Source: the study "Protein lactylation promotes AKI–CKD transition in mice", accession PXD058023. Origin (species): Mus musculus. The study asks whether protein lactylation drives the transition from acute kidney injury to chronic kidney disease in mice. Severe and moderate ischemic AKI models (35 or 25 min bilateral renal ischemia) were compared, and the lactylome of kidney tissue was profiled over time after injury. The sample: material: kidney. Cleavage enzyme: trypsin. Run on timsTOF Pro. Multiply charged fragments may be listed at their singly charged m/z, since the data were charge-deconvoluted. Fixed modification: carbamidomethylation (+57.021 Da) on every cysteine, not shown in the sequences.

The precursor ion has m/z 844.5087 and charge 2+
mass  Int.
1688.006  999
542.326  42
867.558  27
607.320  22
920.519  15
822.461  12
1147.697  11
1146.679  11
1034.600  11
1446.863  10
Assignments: 542.326 -> y5 | 867.558 -> y8 | 1446.863 -> y12 | 607.320 -> b6 | 920.519 -> b8 | 1146.679 -> b10 | 1688.006 -> p
Possible identities: {"AAVEVHK[+86.0368]VLLPGLQK": "40%"}
Observed mass: 1687.003 Da